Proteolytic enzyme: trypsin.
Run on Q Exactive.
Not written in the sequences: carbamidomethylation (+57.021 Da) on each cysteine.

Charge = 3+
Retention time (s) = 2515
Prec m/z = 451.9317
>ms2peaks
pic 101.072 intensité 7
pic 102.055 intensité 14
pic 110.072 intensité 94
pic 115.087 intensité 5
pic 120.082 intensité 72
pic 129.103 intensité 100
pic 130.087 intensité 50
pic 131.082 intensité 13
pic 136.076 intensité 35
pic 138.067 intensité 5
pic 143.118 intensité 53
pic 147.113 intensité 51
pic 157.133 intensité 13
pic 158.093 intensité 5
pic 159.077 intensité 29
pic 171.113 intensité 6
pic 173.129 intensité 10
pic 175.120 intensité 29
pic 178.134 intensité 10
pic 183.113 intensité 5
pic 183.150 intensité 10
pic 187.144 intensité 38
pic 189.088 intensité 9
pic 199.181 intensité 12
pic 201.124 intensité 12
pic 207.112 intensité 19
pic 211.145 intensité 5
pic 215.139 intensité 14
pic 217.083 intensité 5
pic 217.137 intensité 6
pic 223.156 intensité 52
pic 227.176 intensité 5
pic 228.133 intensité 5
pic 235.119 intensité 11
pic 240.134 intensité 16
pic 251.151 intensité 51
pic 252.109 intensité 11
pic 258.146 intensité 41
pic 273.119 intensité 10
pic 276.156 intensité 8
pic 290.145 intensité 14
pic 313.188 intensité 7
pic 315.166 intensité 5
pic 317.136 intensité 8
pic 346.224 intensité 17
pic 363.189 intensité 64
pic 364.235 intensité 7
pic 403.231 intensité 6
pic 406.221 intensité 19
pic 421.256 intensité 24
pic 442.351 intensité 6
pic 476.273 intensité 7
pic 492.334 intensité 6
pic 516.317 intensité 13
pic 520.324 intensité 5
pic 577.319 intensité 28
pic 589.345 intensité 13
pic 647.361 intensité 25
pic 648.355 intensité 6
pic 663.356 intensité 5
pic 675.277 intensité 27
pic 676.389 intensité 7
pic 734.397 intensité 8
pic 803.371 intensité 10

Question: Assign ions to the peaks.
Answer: y1 +K at 147.113; y2 +E at 276.156; y3 +S at 363.189; y4 +I at 476.273; y5 +T at 577.319; y6 +V at 676.389; b2 +HL at 251.151; b3 +L at 364.235; b4 +G at 421.256; b5 +V at 520.324; y1-H2O at 129.103; y1-NH3 at 130.087; y2-H2O at 258.146; b3-H2O at 346.224; b6-H2O at 589.345; a2 at 223.156; SA-CO internal at 131.082; LG-CO internal at 143.118; SA internal at 159.077; LG internal at 171.113; VT-CO internal at 173.129; VT-H2O internal at 183.113; TI-CO internal at 187.144; SE-CO internal at 189.088; LL-CO internal at 199.181; VT internal at 201.124; TI internal at 215.139; SE internal at 217.083; LL internal at 227.176; GVSA internal at 315.166; immonium E at 102.055; immonium H at 110.072

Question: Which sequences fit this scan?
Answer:
1) HLLGVSAVTISEK 0.99